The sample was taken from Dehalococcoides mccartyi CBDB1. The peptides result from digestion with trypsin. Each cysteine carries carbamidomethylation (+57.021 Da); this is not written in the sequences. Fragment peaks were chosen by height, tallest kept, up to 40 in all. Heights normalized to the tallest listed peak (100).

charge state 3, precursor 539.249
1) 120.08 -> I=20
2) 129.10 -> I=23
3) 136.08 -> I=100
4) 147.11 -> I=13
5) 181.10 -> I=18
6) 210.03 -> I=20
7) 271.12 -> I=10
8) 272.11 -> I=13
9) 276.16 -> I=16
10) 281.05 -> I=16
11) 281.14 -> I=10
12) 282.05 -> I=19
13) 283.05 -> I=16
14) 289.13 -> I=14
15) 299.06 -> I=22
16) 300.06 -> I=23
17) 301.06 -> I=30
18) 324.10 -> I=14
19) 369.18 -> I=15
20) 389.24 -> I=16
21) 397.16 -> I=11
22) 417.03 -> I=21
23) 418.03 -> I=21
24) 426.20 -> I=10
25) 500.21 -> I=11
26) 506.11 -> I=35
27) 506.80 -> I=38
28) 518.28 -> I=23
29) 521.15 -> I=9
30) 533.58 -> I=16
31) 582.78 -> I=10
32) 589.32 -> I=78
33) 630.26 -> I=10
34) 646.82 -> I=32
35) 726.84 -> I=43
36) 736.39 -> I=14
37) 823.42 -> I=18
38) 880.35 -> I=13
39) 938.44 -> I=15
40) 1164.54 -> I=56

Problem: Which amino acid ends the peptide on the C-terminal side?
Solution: Lysine (K).

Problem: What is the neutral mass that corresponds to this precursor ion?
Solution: Neutral mass = 3 × (m/z − 1.00728) = 1614.725 Da.

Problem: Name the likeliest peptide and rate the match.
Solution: YCKPEDSFAELEK (99%)

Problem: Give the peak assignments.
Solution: 120.08: Imm-F | 129.10: y1-H2O | 136.08: Imm-Y | 147.11: y1 | 276.16: y2 | 289.13: int CK | 324.10: b2 | 389.24: y3 | 397.16: b6²⁺ | 518.28: y4 | 533.58: prec-NH3³⁺ | 582.78: y10²⁺ | 589.32: y5 | 646.82: y11²⁺ | 726.84: y12²⁺ | 736.39: y6 | 823.42: y7 | 880.35: b7 | 938.44: y8 | 1164.54: y10

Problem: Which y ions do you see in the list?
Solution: y1, y2, y3, y4, y5, y6, y7, y8, y10, y11 and y12.